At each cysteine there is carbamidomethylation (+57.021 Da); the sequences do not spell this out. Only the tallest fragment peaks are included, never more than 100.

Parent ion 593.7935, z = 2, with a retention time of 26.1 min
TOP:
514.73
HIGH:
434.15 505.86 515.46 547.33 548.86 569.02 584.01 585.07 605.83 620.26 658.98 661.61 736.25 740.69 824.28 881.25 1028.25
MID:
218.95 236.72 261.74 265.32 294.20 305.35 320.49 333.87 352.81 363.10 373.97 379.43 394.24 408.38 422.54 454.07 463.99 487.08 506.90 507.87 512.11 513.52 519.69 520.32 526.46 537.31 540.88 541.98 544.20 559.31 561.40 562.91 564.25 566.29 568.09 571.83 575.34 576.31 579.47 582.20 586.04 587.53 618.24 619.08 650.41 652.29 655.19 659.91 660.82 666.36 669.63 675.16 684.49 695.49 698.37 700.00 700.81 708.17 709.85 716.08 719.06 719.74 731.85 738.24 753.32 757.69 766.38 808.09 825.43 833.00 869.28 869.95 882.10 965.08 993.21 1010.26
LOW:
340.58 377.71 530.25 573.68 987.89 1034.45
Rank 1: SAFGYNLETGK (high)
Mods: none
Molecular formula: C53H79N13O18
Calculated monoisotopic mass: 1185.5666 Da
Mass error: +4.9 ppm
Share of listed intensity explained: 23%
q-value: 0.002
Protein's organism: Lactiplantibacillus plantarum
Observed mass: 1185.572 Da
Order not fixed by the main ion series: S1-A2, Y5-N6, E8-K11
Identified fragments:
mz,ion
514.73,y9++
881.25,y8
736.25,b7-NH3
547.33,y5
1028.25,y9
824.28,y7
434.15,y4
825.43,y7 13C
753.32,b7
363.10,b4
882.10,y8 13C
530.25,y5-NH3

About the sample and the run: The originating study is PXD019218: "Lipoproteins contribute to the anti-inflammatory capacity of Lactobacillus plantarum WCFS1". Sample origin: Lactiplantibacillus plantarum WCFS1. The sample: strain: WCFS1; material: culture supernatant proteins; medium: chemically defined medium; extract: TCA precipitation, SDS-PAGE gel slices; genotype: lgt deletion mutant; fraction: gel slice 5. The protease here was trypsin. The mass spectrometer used was LTQ Orbitrap, with CID as the fragmentation method. MS2 resolution: low (0.5 m/z tolerance).